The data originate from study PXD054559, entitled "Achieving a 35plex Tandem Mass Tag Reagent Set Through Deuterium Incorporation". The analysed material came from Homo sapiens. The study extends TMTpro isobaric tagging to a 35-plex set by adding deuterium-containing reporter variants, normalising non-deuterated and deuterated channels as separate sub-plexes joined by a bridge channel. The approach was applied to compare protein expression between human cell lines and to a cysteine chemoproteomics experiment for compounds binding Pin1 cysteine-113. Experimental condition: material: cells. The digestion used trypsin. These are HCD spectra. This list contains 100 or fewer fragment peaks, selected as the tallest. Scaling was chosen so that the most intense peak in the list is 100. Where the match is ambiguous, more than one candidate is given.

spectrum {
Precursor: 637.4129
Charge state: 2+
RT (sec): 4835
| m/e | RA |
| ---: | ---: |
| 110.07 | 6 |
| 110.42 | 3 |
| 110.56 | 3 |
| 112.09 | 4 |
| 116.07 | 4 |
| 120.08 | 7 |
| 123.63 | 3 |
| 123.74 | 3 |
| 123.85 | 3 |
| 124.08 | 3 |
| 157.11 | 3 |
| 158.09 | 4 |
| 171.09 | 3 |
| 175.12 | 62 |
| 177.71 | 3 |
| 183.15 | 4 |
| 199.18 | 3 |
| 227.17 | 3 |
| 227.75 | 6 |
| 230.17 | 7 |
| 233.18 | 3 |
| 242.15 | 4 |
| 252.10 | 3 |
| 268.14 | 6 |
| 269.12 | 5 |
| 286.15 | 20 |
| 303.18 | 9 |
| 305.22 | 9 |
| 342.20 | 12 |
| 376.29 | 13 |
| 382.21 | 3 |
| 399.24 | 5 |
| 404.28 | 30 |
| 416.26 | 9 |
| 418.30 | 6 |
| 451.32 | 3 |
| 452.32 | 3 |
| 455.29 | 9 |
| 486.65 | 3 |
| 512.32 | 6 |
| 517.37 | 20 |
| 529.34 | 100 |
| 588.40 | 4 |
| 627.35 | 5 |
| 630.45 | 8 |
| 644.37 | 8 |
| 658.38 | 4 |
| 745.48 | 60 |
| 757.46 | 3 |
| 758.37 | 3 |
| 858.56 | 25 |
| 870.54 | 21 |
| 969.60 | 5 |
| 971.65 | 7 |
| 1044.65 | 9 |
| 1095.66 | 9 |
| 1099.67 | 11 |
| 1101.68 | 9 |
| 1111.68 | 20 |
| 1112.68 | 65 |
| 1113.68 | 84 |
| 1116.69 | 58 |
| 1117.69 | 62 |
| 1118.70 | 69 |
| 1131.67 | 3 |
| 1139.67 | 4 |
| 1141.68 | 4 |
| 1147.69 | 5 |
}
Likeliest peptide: [TMTpro]-VLIDLIQR (prob. 0.90); [TMTpro]-VLLDILQR (prob. 0.10)
The I/L forms fit the peaks equally well.
Chemical formula: C52[13C]7H105N13[15N]2O15
Calculated mass: 1272.8090 Da
Precursor error: +1.8 ppm
Matched intensity: 47%
Bond coverage: 7 of 7
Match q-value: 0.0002
Interpreted peaks (first sequence): 529.34 [y4]; 175.12 [y1]; 745.48 [b4]; 404.28 [b1]; 858.56 [b5]; 870.54 [y7]; 517.37 [b2]; 286.15 [y2-17]; 376.29 [a1]; 342.20 [internal LID]; 416.26 [y3]; 455.29 [internal LIDL]; 305.22 [whole tag]; 303.18 [y2]; 630.45 [b3]; 644.37 [y5]; 971.65 [b6]; 512.32 [y4-17]; 399.24 [y3-17]; 627.35 [y5-17]; 112.09 [immonium R-17]; 158.09 [y1-17]; 242.15 [internal IQ]; 227.17 [internal LI]; 757.46 [y6]; 199.18 [internal LI-28]; 157.11 [y1-18]